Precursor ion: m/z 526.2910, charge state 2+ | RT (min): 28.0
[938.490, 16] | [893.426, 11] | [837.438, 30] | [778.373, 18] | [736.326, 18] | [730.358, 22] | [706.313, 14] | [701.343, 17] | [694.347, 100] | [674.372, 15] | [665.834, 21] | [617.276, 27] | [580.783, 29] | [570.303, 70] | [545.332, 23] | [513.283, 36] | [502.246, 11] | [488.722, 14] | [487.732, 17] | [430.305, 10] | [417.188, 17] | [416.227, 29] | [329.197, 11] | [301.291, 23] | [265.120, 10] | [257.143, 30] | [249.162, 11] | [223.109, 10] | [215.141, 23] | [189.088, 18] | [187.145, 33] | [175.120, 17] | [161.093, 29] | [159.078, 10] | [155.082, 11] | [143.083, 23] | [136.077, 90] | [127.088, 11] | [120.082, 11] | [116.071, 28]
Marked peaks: y4+ at 430.305, y5+ +N(deam) at 545.332, y6+ +E at 674.372, y7+ +Y at 837.438, y8+ +T at 938.490, b2+ +LT at 215.141, a2+ at 187.145, imm Y at 136.077
Leading candidate: LTYEN(deam)GLLK (99%)
Modified residues: deamidation on N5 | Formula: C48H78N10O16 | Calculated mass: 1050.5597 Da | Explained intensity: 25% | Bonds covered: 5 of 8 | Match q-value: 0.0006 | Source protein: Cation-independent mannose-6-phosphate receptor (IGF2R, P11717) | Precursor neutral mass: 1050.567 Da | Stretches of unproven order: G6-K9

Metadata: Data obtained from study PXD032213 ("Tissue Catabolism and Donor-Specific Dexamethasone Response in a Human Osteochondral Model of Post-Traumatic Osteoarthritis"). Organism(s): Homo sapiens. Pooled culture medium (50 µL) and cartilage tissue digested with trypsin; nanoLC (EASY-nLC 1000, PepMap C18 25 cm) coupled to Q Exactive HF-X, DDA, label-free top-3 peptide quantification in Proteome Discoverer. Sample details: material: explant culture medium; clinical group: normal (Collins grade 0-1); treatment: mechanical injury + TNF-alpha/IL-6/sIL-6R; dose: 60% strain impact; 25 ng/mL TNF-alpha + 50 ng/mL IL-6 + 250 ng/mL sIL-6R; time: pooled medium days 3-21; medium: low-glucose phenol red-free DMEM. Protein digestion was performed with trypsin. Spectra were acquired by HCD fragmentation; the instrument was Q Exactive HF-X.